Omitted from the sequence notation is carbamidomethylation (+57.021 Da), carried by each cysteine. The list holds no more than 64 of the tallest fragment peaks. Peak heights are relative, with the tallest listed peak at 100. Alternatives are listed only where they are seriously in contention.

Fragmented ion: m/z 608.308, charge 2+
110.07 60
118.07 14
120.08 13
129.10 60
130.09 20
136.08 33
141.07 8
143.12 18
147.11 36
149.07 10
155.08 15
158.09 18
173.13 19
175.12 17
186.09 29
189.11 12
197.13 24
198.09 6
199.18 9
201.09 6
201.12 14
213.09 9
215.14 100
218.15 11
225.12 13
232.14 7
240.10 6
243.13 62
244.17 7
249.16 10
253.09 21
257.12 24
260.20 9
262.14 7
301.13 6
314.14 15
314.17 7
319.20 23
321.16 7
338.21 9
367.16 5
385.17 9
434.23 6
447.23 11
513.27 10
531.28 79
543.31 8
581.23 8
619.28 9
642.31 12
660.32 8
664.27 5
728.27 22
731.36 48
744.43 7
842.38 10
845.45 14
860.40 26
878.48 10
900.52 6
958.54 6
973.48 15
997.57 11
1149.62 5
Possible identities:
1) ELLEAEPDTAK, 99%
Theoretical neutral mass: 1214.6030 Da; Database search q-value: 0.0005; Neutral mass: 1214.601 Da
Fragment ions:
110.07 60 ?
118.07 14 ?
120.08 13 ?
129.10 60 y(1)-H2O
130.09 20 y(1)-NH3
136.08 33 ?
141.07 8 ?
143.12 18 ?
147.11 36 y(1)
149.07 10 ?
155.08 15 ?
158.09 18 ?
173.13 19 ?
175.12 17 ?
186.09 29 ?
189.11 12 ?
197.13 24 ?
198.09 6 ?
199.18 9 ?
201.09 6 internal EA
201.12 14 y(2)-NH3
213.09 9 internal PD
215.14 100 a(2)
218.15 11 y(2)
225.12 13 b(2)-H2O
232.14 7 ?
240.10 6 ?
243.13 62 b(2)
244.17 7 ?
249.16 10 ?
253.09 21 ?
257.12 24 ?
260.20 9 ?
262.14 7 ?
301.13 6 ?
314.14 15 internal PDT
314.17 7 internal LEA
319.20 23 y(3)
321.16 7 ?
338.21 9 b(3)-H2O
367.16 5 ?
385.17 9 internal PDTA
434.23 6 y(4)
447.23 11 ?
513.27 10 y(5)-H2O
531.28 79 y(5)
543.31 8 ?
581.23 8 ?
619.28 9 ?
642.31 12 y(6)-H2O
660.32 8 y(6)
664.27 5 ?
728.27 22 ?
731.36 48 y(7)
744.43 7 ?
842.38 10 y(8)-H2O
845.45 14 ?
860.40 26 y(8)
878.48 10 ?
900.52 6 ?
958.54 6 ?
973.48 15 y(9)
997.57 11 ?
1149.62 5 ?

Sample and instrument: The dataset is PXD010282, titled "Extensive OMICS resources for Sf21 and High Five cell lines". The study covers Spodoptera frugiperda and Trichoplusia ni. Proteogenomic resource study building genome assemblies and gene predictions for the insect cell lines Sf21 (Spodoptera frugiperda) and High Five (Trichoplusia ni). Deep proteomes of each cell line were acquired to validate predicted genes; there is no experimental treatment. Sample conditions: strain: Sf21; material: cells; extract: tryptic peptides, high pH reversed-phase prefractionated; method: MaxQuant Andromeda peak list, HCD FTMS. The protease here was trypsin. Note that fragments of known charge are reported as if singly charged.